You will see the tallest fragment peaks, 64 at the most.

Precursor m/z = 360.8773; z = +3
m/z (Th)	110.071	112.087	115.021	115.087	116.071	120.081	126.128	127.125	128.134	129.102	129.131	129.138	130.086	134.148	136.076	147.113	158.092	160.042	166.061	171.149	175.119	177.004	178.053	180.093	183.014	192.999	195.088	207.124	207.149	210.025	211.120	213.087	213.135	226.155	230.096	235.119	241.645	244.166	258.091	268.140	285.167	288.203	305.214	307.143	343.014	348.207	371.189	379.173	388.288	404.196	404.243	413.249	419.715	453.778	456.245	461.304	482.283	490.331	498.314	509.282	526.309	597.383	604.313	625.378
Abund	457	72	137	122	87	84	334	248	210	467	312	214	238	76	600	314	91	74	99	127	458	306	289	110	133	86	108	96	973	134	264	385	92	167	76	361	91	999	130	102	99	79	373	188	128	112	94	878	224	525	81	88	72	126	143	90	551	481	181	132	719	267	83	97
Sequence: QRLAGVPDPK, probability 99%
Formula: C47H81N15O14 | Theoretical neutral mass: 1079.6087 Da | Precursor mass error: +1.2 ppm | Share of listed intensity explained: 26% | Cleavages seen: 5 of 9 | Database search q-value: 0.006 | From protein: Glycerol-3-phosphate phosphatase (Pgp, Q8CHP8) | Residues: 111-120 | Observed mass: 1079.610 Da
Peak annotations: 147.113: y1, 244.166: y2, 456.245: y4, 285.167: b2, 526.309: b5, 625.378: b6, 129.102: y1-H2O, 130.086: y1-NH3, 226.155: y2-H2O, 268.140: b2-NH3, 509.282: b5-NH3, 498.314: a5, 597.383: a6, 112.087: R-NH3 immonium

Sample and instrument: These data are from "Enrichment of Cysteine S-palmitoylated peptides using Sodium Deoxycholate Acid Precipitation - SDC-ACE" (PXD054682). Organisms in this study: Acyrthosiphon pisum and Mus musculus. The sample: material: tissue membrane protein fraction (pooled TMT mix of six tissues); tmt channels: kidney, heart, brain, liver, brown adipose tissue, white adipose tissue (2 replicates each), tissue mixture; extract: SDC-ACE enriched de-palmitoylated peptides; method: TMTpro labelling, high pH RP fractionation, Orbitrap Exploris 480, HCD; fraction: high pH fraction 01. The proteins were cleaved with trypsin. Fragmentation was carried out by HCD.